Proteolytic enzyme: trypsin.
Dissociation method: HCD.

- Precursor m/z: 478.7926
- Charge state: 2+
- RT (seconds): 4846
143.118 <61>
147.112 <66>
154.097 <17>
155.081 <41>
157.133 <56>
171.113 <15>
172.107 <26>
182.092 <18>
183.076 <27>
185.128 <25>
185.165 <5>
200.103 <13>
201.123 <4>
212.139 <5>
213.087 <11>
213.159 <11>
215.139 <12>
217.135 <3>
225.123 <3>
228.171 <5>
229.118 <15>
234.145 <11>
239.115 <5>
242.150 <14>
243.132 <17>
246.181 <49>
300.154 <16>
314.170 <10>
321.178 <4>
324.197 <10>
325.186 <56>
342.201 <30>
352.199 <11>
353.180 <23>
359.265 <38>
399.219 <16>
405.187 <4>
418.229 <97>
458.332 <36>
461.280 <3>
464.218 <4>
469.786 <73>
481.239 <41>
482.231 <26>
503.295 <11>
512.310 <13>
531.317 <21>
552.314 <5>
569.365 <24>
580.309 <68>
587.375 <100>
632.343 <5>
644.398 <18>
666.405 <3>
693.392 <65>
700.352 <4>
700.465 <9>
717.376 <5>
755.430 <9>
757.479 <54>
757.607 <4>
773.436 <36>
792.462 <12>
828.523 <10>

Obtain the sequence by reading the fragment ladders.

From precursor m/z 478.7926 and charge 2+, the neutral mass comes to 955.571 Da.

y series, C-terminal end first, starting from the mass of water plus a proton (19.018):
y1 147.112: +128.094 = K
y2 246.181: +99.069 = V
y3 359.265: +113.084 = L/I
y4 458.332: +99.067 = V
y5 587.375: +129.043 = E
y6 700.465: +113.090 = L/I
y7 757.479: +57.014 = G
y8 828.523: +71.044 = A
Intact peptide (MH+) less the final y ion: 128.05 = Q

The peptide matched here is QAGIEVLVK; its mass is calculated as 955.570 Da. The masses do not tell L from I, so that choice is not read from the ladders.

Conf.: high, 99%
Annotation: int GI-CO 143.118, y1 147.112, int GI 171.113, a2 172.107, b2-H2O 182.092, b2-NH3 183.076, int VL-CO 185.165, b2 200.103, int EV-CO 201.123, int VL 213.159, int IE-CO 215.139, int IE-H2O 225.123, y2-H2O 228.171, int EV 229.118, b3-H2O 239.115, int AGI 242.150, int IE 243.132, y2 246.181, int GIE 300.154, int IEV 342.201, b4-H2O 352.199, b4-NH3 353.180, y3 359.265, y4 458.332, precursor-H2O 2+ 469.786, b5-H2O 481.239, y5-H2O 569.365, b6-H2O 580.309, y5 587.375, b7-H2O 693.392, y6 700.465, y7 757.479, b8-H2O 792.462, y8 828.523
Further peaks fit a co-eluting peptide: ALEIIPSSK, 2+, precursor 479.28. Ions: b2 185.128, y2 234.145, b3 314.170, y3 321.178, y4 418.229, y5 531.317, y6 644.398, y7 773.436